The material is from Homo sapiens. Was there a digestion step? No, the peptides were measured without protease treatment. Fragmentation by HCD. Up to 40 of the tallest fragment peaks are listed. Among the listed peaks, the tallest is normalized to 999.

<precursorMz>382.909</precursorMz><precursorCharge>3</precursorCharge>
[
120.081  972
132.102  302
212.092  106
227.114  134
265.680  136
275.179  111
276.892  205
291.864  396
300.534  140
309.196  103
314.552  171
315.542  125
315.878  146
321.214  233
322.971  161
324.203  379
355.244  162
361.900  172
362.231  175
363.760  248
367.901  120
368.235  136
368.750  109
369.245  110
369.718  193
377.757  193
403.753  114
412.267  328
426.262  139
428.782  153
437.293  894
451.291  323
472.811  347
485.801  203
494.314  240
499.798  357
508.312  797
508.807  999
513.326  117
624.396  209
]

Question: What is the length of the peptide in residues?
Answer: 9 residues.

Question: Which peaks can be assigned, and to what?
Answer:
- F immonium, 120.081
- y(1), 132.102
- b(2)-NH3, 227.114
- b(5)²⁺, 321.214
- b(6)-H2O²⁺, 368.750
- b(6)-NH3²⁺, 369.245
- b(6)²⁺, 377.757
- b(7)²⁺, 451.291
- b(8)-NH3²⁺, 499.798
- b(8)²⁺, 508.312
- b(4), 513.326
- b(5)-NH3, 624.396

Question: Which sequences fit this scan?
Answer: SRIRKLFNL
Reliability: 99%

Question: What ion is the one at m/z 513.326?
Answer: m/z 513.326 is assigned as b(4), that is, the first 4 residues (SRIR), charge 1+.

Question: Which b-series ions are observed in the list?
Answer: b4, b5, b6, b7 and b8.

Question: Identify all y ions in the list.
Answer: y1.